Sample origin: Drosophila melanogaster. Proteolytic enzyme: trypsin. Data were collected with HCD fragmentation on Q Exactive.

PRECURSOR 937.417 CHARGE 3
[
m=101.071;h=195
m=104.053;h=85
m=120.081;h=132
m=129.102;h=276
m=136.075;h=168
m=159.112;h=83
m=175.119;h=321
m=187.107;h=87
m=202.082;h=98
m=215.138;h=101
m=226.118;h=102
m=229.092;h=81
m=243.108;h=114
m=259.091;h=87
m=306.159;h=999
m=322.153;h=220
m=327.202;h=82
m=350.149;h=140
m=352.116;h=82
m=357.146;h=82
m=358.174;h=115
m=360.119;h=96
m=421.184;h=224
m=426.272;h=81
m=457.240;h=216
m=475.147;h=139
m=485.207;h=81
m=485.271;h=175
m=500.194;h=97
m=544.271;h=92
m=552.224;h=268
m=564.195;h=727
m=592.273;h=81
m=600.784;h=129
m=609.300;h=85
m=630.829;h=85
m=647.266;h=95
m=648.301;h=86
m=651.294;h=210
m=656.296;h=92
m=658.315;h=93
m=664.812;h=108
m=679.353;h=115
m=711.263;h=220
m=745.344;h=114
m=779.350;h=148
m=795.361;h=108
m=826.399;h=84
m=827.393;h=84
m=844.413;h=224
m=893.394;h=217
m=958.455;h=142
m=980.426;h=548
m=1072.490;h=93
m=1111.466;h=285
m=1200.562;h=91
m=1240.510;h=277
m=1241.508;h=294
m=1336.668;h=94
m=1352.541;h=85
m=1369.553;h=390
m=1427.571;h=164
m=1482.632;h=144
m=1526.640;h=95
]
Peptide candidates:
1) KNDVSNSVNNQQIEEMSNQVMDMR, confident, 99%
Modified residues: none | Chemical formula: C110H184N36O44S3 | Calculated mass: 2809.2429 Da | Matched intensity: 65% | Backbone bonds with an ion: 21 of 23 | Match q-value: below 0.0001 | Precursor neutral mass: 2809.229 Da | Order not shown by the fragments: K1-D3
Peak annotations:
ion	m/z
imm Q	101.071
imm M	104.053
int. VS-CO	159.112
y1	175.119
int. VS	187.107
int. SN	202.082
b2-NH3	226.118
int. NN	229.092
int. NQ	243.108
int. EE	259.091
y2	306.159
b3	358.174
y3	421.184
b4	457.240
int. NNQQ	485.207
b5	544.271
y4	552.224
b11-NH3 2+	592.273
b11 2+	600.784
y5	651.294
b12-NH3 2+	656.296
b6	658.315
b12 2+	664.812
b7	745.344
y6	779.350
b8-H2O	826.399
b8-NH3	827.393
b8	844.413
y7	893.394
b9	958.455
y8	980.426
b10	1072.490
y9	1111.466
b11	1200.562
y10	1240.510
y10 M+1	1241.508
y11	1369.553
y12	1482.632